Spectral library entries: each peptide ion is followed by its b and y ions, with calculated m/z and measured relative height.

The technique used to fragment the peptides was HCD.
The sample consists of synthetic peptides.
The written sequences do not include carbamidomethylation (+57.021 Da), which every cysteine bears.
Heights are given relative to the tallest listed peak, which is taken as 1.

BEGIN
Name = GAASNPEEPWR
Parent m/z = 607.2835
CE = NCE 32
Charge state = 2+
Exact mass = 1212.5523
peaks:
129.066/0.13 (b2)
175.119/0.12 (y1)
200.103/0.12 (b3)
287.135/0.06 (b4)
401.178/0.03 (b5)
407.198/0.20 (y6^2)
458.251/0.24 (y3)
464.220/0.03 (y7^2)
587.294/0.12 (y4)
716.336/0.10 (y5)
813.389/1.00 (y6)
927.432/0.16 (y7)
1014.464/0.09 (y8)
1085.501/0.04 (y9)
END

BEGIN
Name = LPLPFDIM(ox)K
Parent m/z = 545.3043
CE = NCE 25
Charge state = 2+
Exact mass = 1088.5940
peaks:
147.113/0.14 (y1)
211.144/0.64 (b2)
294.148/0.03 (y2)
324.228/0.38 (b3)
383.694/0.17 (y6^2)
407.232/0.08 (y3)
421.281/0.02 (b4)
440.236/0.25 (y7^2)
488.762/0.75 (y8^2)
669.328/0.06 (y5)
683.376/0.10 (b6)
766.380/1.00 (y6)
879.464/0.29 (y7)
976.517/0.12 (y8)
END

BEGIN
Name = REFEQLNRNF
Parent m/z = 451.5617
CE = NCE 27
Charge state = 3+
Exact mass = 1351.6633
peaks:
166.086/0.17 (y1)
275.640/0.01 (y4^2)
280.129/0.01 (y2)
281.635/0.05 (b4^2)
286.151/0.19 (b2)
332.182/0.03 (y5^2)
345.664/0.04 (b5^2)
396.212/0.01 (y6^2)
402.206/0.01 (b6^2)
433.219/0.58 (b3)
436.230/0.12 (y3)
534.267/0.08 (y8^2)
537.278/0.07 (b8^2)
550.273/1.00 (y4)
562.262/0.65 (b4)
594.299/0.23 (b9^2)
663.357/0.48 (y5)
690.321/0.56 (b5)
791.416/0.07 (y6)
803.405/0.02 (b6)
END

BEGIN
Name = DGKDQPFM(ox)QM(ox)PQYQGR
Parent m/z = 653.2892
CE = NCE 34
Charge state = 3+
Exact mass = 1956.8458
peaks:
173.056/0.01 (b2)
175.119/0.04 (y1)
232.140/0.06 (y2)
272.622/0.01 (b5^2)
301.151/0.04 (b3)
321.148/0.02 (b6^2)
360.199/0.06 (y3)
374.690/0.08 (y6^2)
394.682/0.03 (b7^2)
416.178/0.06 (b4)
448.208/0.01 (y7^2)
468.200/0.03 (b8^2)
512.237/0.01 (y8^2)
523.262/0.17 (y4)
532.229/0.02 (b9^2)
544.236/0.21 (b5)
605.747/0.01 (b10^2)
641.289/0.03 (b6)
651.321/0.08 (y5)
659.289/0.01 (y10^2)
707.816/0.03 (y11^2)
748.374/1.00 (y6)
788.357/0.06 (b7)
895.409/0.05 (y7)
935.393/0.03 (b8)
1023.468/0.03 (y8)
1063.451/0.02 (b9)
1170.503/0.01 (y9)
END

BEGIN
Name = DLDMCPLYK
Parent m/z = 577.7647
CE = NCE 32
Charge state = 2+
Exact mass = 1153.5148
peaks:
147.113/0.22 (y1)
229.118/0.47 (b2)
310.176/0.27 (y2)
344.145/0.36 (b3)
406.196/0.01 (y6^2)
423.260/0.05 (y3)
520.313/0.80 (y4)
635.216/0.01 (b5)
680.344/0.40 (y5)
811.384/0.37 (y6)
926.411/1.00 (y7)
END

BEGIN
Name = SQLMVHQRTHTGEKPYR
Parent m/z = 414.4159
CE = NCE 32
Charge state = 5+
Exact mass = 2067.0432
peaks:
175.119/0.40 (y1)
216.098/0.29 (b2)
218.121/0.32 (y3^2)
282.169/0.03 (y4^2)
338.182/0.28 (y2)
375.201/0.09 (y6^2)
415.555/0.05 (y10^3)
425.725/0.13 (y7^2)
435.235/1.00 (y3)
458.241/0.21 (y11^3)
460.222/0.06 (b4)
494.254/0.04 (y8^2)
503.927/0.93 (y12^3)
536.950/0.41 (y13^3)
544.778/0.03 (y9^2)
563.330/0.18 (y4)
580.630/0.35 (y14^3)
618.325/0.03 (y15^3)
622.828/0.08 (y10^2)
660.336/0.05 (b11^2)
686.858/0.31 (y11^2)
749.394/0.16 (y6)
755.387/0.21 (y12^2)
804.921/0.03 (y13^2)
850.442/0.12 (y7)
END

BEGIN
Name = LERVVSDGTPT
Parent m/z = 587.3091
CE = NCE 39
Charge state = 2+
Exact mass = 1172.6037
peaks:
120.066/0.01 (y1)
217.118/1.00 (y2)
243.134/0.03 (b2)
299.190/0.01 (b5^2)
318.166/0.01 (y3)
399.235/0.07 (b3)
428.730/0.01 (b8^2)
498.303/0.02 (b4)
597.372/0.03 (b5)
684.404/0.02 (b6)
799.431/0.22 (b7)
856.452/0.08 (b8)
931.484/0.01 (y9)
957.500/0.08 (b9)
END

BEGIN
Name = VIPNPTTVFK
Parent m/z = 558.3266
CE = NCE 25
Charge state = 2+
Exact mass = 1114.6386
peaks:
147.113/0.01 (y1)
213.160/0.08 (b2)
294.181/0.01 (y2)
346.703/0.01 (y6^2)
393.250/0.01 (y3)
403.724/0.01 (y7^2)
452.250/1.00 (y8^2)
508.792/0.02 (y9^2)
595.345/0.01 (y5)
692.398/0.14 (y6)
806.441/0.02 (y7)
903.493/0.31 (y8)
END

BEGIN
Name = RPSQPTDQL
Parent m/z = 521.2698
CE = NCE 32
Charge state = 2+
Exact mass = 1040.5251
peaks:
132.102/0.16 (y1)
235.130/0.01 (b4^2)
254.161/0.16 (b2)
260.160/0.07 (y2)
283.656/0.02 (b5^2)
334.180/0.08 (b6^2)
341.193/0.06 (b3)
375.187/0.02 (y3)
391.693/0.08 (b7^2)
455.723/0.05 (b8^2)
469.252/1.00 (b4)
566.305/0.02 (b5)
573.288/0.12 (y5)
667.352/0.38 (b6)
782.379/0.69 (b7)
910.438/0.25 (b8)
END

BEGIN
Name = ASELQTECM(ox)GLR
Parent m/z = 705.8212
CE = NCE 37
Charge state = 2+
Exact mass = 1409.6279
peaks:
159.076/0.52 (b2)
175.119/0.49 (y1)
288.119/0.97 (b3)
288.203/0.09 (y2)
345.224/0.45 (y3)
401.203/0.21 (b4)
492.260/0.18 (y4)
505.723/0.01 (y8^2)
529.262/0.02 (b5)
630.309/0.01 (b6)
652.291/0.49 (y5)
781.333/0.43 (y6)
882.381/1.00 (y7)
1010.439/0.49 (y8)
1123.523/0.12 (y9)
1252.566/0.02 (y10)
END